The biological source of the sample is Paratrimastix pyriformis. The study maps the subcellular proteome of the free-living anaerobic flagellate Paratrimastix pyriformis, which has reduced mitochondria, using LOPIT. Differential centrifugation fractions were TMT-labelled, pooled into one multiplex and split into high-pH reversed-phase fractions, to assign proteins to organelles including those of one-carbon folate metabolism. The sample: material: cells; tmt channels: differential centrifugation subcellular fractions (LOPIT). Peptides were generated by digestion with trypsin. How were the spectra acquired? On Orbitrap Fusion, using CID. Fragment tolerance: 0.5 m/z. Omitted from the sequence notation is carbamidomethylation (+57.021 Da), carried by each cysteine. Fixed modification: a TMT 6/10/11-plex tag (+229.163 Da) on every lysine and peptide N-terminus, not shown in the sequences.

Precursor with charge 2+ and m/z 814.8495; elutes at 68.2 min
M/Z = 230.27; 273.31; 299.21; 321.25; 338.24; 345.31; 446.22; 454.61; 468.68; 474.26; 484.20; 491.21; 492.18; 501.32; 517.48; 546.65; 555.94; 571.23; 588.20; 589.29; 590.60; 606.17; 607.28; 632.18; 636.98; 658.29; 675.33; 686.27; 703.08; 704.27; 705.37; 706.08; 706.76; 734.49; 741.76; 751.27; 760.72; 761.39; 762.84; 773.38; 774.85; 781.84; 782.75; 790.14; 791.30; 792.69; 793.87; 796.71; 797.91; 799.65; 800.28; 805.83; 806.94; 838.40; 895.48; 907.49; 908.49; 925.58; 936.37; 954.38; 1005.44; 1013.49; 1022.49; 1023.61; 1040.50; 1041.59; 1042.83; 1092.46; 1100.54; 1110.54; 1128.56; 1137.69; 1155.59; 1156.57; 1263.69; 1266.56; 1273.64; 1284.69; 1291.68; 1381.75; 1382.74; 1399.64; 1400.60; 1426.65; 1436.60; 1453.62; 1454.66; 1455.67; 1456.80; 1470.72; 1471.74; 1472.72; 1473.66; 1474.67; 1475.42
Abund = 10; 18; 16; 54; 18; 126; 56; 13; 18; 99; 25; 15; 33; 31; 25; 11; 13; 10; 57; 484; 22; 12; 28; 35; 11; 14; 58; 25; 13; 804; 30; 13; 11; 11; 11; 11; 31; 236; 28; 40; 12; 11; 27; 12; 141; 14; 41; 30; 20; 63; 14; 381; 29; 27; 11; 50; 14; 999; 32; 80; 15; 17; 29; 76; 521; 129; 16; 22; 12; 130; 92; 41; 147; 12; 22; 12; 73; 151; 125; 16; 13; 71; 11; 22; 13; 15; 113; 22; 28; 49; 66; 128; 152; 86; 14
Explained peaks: 501.32 y3, 588.20 y4, 675.33 y5, 838.40 y6, 925.58 y7, 1040.50 y8, 1155.59 y9, 1284.69 y10, 345.31 b1, 474.26 b2, 589.29 b3, 704.27 b4, 791.30 b5, 954.38 b6, 1128.56 b8, 1291.68 b9, 1454.66 b10, 321.25 y2-NH3, 484.20 y3-NH3, 907.49 y7-H2O, 1022.49 y8-H2O, 686.27 b4-H2O, 773.38 b5-H2O, 936.37 b6-H2O, 1110.54 b8-H2O, 1273.64 b9-H2O, 446.22 a2, 1263.69 a9, 1426.65 a10, 805.83 precursor-H2O++, 705.37 b4 M+1, 1156.57 y9 M+1, 1455.67 b10 M+1
First choice: DEDDSYSSYYR
Estimated probability: 99%
Could also be: none
Monoisotopic mass: 1627.6841 Da
Backbone bonds with an ion: 10 of 10
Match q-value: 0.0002
Taxon: Paratrimastix pyriformis
Observed mass: 1627.684 Da
Residues the ladder does not order: none